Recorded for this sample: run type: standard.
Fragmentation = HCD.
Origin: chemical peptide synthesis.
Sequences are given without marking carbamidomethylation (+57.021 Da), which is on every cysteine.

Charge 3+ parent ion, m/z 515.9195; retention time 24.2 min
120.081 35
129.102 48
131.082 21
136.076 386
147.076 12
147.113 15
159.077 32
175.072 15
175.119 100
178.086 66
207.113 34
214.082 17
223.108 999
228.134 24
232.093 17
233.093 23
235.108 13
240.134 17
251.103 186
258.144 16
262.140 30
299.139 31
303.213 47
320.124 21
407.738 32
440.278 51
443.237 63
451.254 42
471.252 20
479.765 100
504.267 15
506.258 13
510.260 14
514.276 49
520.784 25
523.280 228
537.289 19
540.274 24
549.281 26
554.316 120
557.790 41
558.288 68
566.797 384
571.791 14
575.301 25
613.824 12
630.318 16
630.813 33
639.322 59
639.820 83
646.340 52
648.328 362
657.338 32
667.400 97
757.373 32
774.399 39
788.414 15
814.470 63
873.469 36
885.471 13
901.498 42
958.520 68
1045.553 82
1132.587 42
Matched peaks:
120.081 → Imm-F
136.076 → Imm-Y
147.076 → internal SS-CO
175.072 → internal SS
175.119 → y(1)+
207.113 → internal SF-CO
214.082 → internal SSG-H2O
223.108 → a(2)+
228.134 → internal LN
232.093 → internal SSG
233.093 → b(2)-H2O+
235.108 → internal SF
251.103 → b(2)+
303.213 → y(2)+
407.738 → y(6)++
440.278 → y(3)+
451.254 → y(7)++
471.252 → y(8)-NH3++
479.765 → y(8)++
514.276 → y(9)-H2O++
523.280 → y(9)++
537.289 → y(4)-NH3+
554.316 → y(4)+
557.790 → y(10)-H2O++
558.288 → y(10)-NH3++
566.797 → y(10)++
639.322 → y(11)-H2O++
639.820 → y(11)-NH3++
648.328 → y(11)++
667.400 → y(5)+
814.470 → y(6)+
901.498 → y(7)+
958.520 → y(8)+
1045.553 → y(9)+
1132.587 → y(10)+
Putative IDs:
#1 SYYSSGSFLNHKR	99%
Modified residues: none
Molecular formula: C69H100N20O21
Calculated mass: 1544.7372 Da
Mass error: -0.3 ppm
Explained intensity: 83%
Neutral mass: 1544.737 Da